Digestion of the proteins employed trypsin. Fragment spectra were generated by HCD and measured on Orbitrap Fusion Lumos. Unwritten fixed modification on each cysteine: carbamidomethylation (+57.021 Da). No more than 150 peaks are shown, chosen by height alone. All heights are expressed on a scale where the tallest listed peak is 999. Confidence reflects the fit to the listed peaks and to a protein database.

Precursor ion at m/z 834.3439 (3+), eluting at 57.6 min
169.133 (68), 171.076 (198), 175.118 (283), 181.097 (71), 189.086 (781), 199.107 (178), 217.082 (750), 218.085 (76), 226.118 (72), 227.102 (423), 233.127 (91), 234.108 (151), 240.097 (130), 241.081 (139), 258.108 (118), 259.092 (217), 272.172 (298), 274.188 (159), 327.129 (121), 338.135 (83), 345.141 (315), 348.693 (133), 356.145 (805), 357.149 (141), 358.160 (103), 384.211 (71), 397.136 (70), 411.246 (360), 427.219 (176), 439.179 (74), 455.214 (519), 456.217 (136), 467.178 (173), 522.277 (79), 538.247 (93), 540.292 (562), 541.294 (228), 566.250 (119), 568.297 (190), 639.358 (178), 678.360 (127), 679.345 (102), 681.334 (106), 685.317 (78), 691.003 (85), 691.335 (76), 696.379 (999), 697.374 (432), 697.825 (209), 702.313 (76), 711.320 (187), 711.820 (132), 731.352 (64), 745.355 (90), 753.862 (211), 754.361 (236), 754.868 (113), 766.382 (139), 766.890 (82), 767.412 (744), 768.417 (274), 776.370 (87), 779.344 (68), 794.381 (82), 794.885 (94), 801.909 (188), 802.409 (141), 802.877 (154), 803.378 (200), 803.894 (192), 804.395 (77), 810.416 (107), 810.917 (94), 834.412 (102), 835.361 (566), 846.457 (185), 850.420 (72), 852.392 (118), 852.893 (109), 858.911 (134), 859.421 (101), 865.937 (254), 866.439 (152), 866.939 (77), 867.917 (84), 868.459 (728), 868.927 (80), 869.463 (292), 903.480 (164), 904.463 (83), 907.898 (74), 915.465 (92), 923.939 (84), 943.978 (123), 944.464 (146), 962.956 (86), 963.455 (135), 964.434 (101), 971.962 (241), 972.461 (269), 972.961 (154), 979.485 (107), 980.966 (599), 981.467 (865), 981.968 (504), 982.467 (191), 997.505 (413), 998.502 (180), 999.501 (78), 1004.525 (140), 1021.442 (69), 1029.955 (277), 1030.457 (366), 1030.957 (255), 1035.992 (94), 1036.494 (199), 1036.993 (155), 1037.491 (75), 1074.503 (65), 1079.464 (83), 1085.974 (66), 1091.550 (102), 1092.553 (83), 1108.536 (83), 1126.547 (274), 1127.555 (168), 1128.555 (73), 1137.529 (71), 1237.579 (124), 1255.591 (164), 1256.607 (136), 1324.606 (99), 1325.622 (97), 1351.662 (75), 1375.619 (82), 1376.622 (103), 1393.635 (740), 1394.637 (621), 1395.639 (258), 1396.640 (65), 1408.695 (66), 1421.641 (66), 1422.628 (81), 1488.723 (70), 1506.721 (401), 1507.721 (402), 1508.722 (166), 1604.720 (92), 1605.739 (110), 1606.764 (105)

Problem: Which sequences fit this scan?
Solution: SEQPEEVLS[Phospho]S[Phospho]EEETAGVEHVR (99%)

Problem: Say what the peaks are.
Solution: 175.118 y1; 189.086 a2; 199.107 int PE-CO; 217.082 b2; 218.085 b2 iso1; 226.118 int QP; 227.102 int PE; 240.097 int EQ-H2O; 241.081 int EE-H2O; 258.108 int EQ; 259.092 int EE; 274.188 y2; 327.129 b3-H2O; 338.135 int PEE-H2O; 345.141 b3; 348.693 y6++; 356.145 int PEE; 357.149 int PEE iso1; 358.160 int EEV; 384.211 y7++; 411.246 y3; 455.214 int PEEV; 456.217 int PEEV iso1; 522.277 y4-H2O; 540.292 y4; 541.294 y4 iso1; 568.297 int PEEVL; 639.358 y5; 679.345 y6-NH3; 696.379 y6; 767.412 y7; 768.417 y7 iso1; 852.392 y15-H3PO4++; 852.893 y15-H3PO4++ iso1; 868.459 y8; 869.463 y8 iso1; 997.505 y9; 998.502 y9 iso1; 999.501 y9 iso2; 1029.955 y18-H3PO4++; 1030.457 y18-H3PO4++ iso1; 1030.957 y18-H3PO4++ iso2; 1108.536 y10-H2O; 1126.547 y10; 1127.555 y10 iso1; 1128.555 y10 iso2; 1237.579 y11-H2O; 1255.591 y11; 1324.606 y12-H3PO4

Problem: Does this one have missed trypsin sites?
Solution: No site was missed.

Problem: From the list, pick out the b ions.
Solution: b2 and b3.

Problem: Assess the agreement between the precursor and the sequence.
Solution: From the calculated m/z, 834.3421, an error of +2.2 ppm follows.